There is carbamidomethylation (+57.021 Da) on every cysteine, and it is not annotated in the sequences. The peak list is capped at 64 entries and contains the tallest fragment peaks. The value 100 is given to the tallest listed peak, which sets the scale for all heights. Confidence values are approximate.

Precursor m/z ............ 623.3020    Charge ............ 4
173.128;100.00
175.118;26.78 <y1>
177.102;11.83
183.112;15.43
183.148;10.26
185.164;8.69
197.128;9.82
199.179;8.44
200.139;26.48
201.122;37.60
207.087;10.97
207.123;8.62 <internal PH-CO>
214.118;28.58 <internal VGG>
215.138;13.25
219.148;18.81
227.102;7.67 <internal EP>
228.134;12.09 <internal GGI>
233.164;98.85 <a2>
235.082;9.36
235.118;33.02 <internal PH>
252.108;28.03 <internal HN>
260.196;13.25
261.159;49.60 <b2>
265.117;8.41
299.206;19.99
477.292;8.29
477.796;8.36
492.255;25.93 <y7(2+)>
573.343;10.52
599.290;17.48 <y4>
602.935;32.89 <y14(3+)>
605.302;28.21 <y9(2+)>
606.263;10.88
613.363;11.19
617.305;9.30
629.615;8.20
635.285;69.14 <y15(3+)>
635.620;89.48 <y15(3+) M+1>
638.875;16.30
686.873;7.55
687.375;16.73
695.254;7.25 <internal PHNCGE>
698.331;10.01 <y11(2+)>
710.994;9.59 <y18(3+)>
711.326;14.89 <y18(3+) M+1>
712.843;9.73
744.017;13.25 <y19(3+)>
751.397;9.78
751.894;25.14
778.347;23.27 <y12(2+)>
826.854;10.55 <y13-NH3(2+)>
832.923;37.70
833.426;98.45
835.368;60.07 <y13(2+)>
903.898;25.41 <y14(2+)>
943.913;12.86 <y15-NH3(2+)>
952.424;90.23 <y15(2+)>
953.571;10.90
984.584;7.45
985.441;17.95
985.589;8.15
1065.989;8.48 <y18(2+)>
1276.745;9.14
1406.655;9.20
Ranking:
  IFVGGIPHNCGEPELRDYFNR, very high
PTMs: only the fixed ones | Monoisotopic mass: 2489.1910 Da | Explained intensity: 56% | Bonds covered: 11 of 20 | Organism: Sparus aurata

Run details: Taxonomy: Sparus aurata. Conditions of this sample: material: skin mucus; treatment: hypoxia. Protease for the digest: trypsin. The experiment used Q Exactive as its mass spectrometer.